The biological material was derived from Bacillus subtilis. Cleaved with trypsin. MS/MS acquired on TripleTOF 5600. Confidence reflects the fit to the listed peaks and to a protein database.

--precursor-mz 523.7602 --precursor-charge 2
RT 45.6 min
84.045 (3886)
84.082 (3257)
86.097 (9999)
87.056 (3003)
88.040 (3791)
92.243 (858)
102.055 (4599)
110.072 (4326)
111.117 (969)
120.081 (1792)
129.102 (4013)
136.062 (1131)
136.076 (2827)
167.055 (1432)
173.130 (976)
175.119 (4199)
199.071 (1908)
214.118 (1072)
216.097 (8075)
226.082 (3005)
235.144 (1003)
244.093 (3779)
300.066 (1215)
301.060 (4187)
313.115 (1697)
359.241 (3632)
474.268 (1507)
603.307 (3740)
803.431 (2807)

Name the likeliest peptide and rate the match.
NESLEDALR (prob. 99%)

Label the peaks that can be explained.
ion	m/z
E-H2O immonium	84.045
L/I immonium	86.097
a1	87.056
D immonium	88.040
E immonium	102.055
y1	175.119
a2	216.097
b2-H2O	226.082
b2	244.093
b3-H2O	313.115
y3	359.241
y4	474.268
y5	603.307
y7	803.431

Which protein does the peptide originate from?
Small ribosomal subunit protein bS21 (rpsU, P21478), residues 9 to 17.

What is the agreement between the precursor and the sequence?
Expected m/z 523.7593; deviation +1.8 ppm.

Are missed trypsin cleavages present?
None present.